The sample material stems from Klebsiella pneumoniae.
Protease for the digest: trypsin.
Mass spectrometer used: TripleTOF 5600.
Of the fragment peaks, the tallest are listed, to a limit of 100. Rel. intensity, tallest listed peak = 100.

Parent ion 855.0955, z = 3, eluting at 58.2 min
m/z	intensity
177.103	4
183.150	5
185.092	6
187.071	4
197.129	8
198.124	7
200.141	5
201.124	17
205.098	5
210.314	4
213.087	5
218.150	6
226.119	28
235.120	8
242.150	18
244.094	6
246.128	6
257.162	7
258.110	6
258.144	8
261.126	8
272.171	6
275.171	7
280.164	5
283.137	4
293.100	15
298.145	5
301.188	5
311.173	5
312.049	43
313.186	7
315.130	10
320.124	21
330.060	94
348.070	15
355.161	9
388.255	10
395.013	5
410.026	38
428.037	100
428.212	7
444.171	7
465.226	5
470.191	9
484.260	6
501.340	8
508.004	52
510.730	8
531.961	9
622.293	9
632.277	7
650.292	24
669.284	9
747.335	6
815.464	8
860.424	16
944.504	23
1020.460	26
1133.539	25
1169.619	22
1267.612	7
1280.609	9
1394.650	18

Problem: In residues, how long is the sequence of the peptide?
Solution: It contains 22 residues.

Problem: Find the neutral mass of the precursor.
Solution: 2562.265 Da [(m/z − 1.00728) × 3].

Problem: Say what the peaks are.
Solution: y2 +QK 275.171 | y3 +L 388.255 | y4 +I 501.340 | y7 +DAQ 815.464 | y8 +E 944.504 | y10 +PQ 1169.619 | b2 +SP 185.092 | b6 650.292 | b7 +P 747.335 | b8 +L 860.424 | b9 +C[+57.0215] 1020.460 | b9++ 510.730 | b10 +L 1133.539 | b11 +F 1280.609 | b12 +N 1394.650 | y2-H2O 257.162 | y2-NH3 258.144 | b6-H2O 632.277 | a6 622.293 | int PVN 311.173 | int AQI 313.186 | int DAQ 315.130 | int PQE 355.161 | int DAQI 428.212 | int QEDA 444.171 | int PQED 470.191 | int PLC[+57.0215]L 484.260 | int PQEDAQ 669.284

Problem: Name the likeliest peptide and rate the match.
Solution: SPVNDHPLC[+57.0215]LFNPQEDAQILQK - 99%